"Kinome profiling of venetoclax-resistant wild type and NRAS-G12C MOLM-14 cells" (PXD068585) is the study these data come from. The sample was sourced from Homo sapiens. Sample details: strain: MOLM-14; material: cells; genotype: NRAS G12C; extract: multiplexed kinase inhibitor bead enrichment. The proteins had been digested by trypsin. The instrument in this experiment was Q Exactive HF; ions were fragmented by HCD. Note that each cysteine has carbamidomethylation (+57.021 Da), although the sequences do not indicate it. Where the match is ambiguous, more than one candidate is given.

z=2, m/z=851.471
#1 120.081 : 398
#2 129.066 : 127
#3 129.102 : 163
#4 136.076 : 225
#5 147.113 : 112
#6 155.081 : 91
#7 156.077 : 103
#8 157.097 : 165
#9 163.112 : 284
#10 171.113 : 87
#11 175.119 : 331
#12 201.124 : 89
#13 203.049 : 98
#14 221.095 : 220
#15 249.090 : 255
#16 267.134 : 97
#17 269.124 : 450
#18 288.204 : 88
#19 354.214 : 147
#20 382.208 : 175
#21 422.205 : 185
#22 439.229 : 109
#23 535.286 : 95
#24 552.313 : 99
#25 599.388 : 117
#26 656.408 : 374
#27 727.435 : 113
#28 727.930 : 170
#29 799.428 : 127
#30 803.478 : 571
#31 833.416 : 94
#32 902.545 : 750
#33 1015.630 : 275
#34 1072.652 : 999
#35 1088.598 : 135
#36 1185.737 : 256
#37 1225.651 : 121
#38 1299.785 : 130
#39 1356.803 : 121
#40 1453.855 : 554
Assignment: M[Oxidation]TPGNLGIVFGPTLLR - high, 99%
Monoisotopic mass: 1700.9284 Da
Bond coverage: 12 of 15
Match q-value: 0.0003
Protein: Rho GTPase-activating protein 45 (ARHGAP45, Q92619)
Location: 925-940
Protein's organism: Homo sapiens
Measured neutral mass: 1700.927 Da
Stretches of unproven order: M1-T2, P12-L14
Interpreted peaks: 175.119 y1; 288.204 y2; 599.388 y5; 656.408 y6; 803.478 y7; 902.545 y8; 1015.630 y9; 1072.652 y10; 1185.737 y11; 1299.785 y12; 1356.803 y13; 1453.855 y14; 727.435 y14^2; 249.090 b2; 221.095 a2; 155.081 int. PG; 171.113 int. LG; 269.124 int. PGN; 382.208 int. PGNL; 439.229 int. PGNLG; 552.313 int. PGNLGI; 120.081 imm(F); 727.930 y14^2 iso1